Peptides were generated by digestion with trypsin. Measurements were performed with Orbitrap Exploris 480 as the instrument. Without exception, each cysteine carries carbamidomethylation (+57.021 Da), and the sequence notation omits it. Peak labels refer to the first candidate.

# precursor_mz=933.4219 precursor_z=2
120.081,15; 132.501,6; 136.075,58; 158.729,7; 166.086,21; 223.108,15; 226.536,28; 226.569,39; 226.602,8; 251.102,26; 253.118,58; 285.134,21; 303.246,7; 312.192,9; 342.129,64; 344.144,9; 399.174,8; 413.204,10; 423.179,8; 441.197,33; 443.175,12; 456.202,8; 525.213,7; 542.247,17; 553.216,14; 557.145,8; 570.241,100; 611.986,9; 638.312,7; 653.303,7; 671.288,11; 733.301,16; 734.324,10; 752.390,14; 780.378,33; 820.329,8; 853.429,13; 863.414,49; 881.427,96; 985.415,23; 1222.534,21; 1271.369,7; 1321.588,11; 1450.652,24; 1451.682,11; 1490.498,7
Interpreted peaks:
* 120.081 = F immonium
* 136.075 = Y immonium
* 166.086 = y1
* 223.108 = internal YS-CO
* 251.102 = internal YS
* 253.118 = y2
* 285.134 = b2
* 312.192 = internal PLT
* 342.129 = internal PED
* 344.144 = internal EDV
* 399.174 = b3
* 441.197 = internal PEDV
* 443.175 = internal TPED
* 456.202 = b4
* 542.247 = a5
* 553.216 = b5-NH3
* 570.241 = b5
* 733.301 = internal PEDVEY
* 780.378 = b7
* 853.429 = a8
* 863.414 = b8-H2O
* 881.427 = b8
* 985.415 = y8
* 1222.534 = b11
* 1450.652 = b13
Ranking:
1) FHNGNPLTPEDVEYSF (confident)
Mods: none; Theoretical neutral mass: 1864.8268 Da; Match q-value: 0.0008; Order taken from the database: F1-H2, P6-L7, P9-D11, V12-E13